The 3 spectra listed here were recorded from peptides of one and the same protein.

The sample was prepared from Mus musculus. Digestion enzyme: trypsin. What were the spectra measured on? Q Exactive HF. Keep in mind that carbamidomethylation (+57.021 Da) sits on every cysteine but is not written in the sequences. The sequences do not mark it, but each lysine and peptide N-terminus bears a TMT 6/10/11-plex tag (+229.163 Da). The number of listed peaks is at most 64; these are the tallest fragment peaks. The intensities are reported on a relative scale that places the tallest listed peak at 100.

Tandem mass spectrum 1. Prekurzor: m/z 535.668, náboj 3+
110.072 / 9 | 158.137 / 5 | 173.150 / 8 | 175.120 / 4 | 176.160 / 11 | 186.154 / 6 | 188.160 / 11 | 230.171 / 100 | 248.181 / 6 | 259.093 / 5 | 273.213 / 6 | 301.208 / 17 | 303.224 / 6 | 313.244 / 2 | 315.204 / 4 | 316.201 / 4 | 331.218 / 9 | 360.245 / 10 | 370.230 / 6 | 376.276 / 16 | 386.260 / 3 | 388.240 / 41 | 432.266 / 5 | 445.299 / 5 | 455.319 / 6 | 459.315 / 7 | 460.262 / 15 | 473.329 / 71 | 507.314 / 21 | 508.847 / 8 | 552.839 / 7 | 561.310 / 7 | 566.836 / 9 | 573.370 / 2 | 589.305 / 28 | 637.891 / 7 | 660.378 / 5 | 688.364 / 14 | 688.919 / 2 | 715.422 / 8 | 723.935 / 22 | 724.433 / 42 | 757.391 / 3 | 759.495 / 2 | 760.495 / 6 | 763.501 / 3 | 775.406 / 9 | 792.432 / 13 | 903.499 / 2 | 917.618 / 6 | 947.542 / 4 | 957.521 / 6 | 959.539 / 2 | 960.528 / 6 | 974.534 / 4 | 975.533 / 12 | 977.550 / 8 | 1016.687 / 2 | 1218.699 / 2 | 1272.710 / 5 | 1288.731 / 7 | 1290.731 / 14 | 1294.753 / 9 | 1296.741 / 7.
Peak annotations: 376.276 = y1 +K, 473.329 = y2 +P, 917.618 = y4 +SK, 459.315 = y4^2, 1016.687 = y5 +V, 508.847 = y5^2, 573.370 = y6^2 +E, 637.891 = y7^2 +E, 331.218 = b1 +T, 460.262 = b2 +E, 589.305 = b3 +E, 775.406 = b5 +VS, 566.836 = b6^2 +K, 455.319 = y2-18, 757.391 = b5-18, 303.224 = a1, 432.266 = a2, 561.310 = a3, 230.171 = intact tag
Rank 1: TEEVSKPK, probability 0.99

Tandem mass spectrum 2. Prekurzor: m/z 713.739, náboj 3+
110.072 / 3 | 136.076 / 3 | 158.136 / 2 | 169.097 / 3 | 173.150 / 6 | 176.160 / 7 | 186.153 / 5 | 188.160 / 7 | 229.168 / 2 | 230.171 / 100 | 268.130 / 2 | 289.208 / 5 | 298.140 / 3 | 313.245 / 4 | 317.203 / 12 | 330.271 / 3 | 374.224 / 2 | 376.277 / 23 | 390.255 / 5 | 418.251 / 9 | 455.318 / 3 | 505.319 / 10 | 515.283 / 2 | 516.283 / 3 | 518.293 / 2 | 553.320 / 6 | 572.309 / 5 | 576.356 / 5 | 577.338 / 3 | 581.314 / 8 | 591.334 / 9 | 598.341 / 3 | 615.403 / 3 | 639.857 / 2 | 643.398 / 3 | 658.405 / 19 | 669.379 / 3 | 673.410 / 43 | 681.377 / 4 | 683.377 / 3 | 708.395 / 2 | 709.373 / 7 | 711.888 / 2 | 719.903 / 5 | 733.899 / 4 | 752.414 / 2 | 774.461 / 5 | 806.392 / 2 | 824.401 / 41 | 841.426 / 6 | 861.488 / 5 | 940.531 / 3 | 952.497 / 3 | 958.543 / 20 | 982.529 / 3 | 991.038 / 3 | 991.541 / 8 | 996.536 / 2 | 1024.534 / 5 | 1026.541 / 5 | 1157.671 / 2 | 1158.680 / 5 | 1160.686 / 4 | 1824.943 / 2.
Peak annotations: 376.277 = y1 +K, 505.319 = y2 +E, 576.356 = y3 +A, 673.410 = y4 +P, 774.461 = y5 +T, 861.488 = y6 +S, 958.543 = y7 +P, 658.405 = y8^2 +K, 317.203 = b1 +S, 418.251 = b2 +T, 581.314 = b3 +Y, 709.373 = b4 +Q, 824.401 = b5 +D, 591.334 = b6^2 +K, 639.857 = b7^2 +P, 683.377 = b8^2 +S, 733.899 = b9^2 +T, 940.531 = y7-18, 806.392 = b5-18, 289.208 = a1, 390.255 = a2, 553.320 = a3, 681.377 = a4, 169.097 = PA internal, 298.140 = PAE internal, 455.318 = KP internal, 643.398 = KPST internal, 136.076 = imm. Y, 230.171 = intact tag
Rank 1: STYQDKPSTPAEK, probability 0.99

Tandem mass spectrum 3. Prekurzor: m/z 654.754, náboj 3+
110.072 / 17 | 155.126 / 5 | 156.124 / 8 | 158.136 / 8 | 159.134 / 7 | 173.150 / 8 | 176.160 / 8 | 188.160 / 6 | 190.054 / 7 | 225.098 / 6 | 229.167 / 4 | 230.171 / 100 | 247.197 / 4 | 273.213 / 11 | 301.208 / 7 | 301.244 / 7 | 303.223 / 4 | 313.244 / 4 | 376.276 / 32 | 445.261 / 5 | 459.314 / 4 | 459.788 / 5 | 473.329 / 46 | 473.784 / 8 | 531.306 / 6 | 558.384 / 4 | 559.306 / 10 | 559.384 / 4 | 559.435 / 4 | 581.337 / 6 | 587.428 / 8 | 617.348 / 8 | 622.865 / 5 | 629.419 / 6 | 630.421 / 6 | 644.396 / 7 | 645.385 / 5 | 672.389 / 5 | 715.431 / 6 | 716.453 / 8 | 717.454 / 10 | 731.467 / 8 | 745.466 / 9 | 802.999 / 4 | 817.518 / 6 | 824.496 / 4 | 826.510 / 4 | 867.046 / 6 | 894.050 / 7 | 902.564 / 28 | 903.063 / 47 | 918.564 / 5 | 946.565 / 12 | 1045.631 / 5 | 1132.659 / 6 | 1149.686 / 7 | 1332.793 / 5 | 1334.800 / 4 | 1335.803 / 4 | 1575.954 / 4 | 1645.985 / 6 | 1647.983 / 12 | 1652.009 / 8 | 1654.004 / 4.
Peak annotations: 376.276 = y1 +K, 473.329 = y2 +P, 459.314 = y4^2 +SK, 587.428 = b1 +K, 817.518 = b3 +TE, 946.565 = b4 +E, 473.784 = b4^2, 1045.631 = b5 +V, 1132.659 = b6 +S, 745.466 = b7^2 +K, 559.435 = a1, 918.564 = a4, 230.171 = intact tag
Rank 1: KTEEVSKPK, probability 0.99

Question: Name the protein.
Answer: Calpastatin (Cast, P51125).

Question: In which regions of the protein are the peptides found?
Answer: STYQDKPSTPAEK (459-471), KTEEVSKPK (772-780), TEEVSKPK (773-780).

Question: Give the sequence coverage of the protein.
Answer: The sequence coverage is 22 of 788 residues, equal to 3%.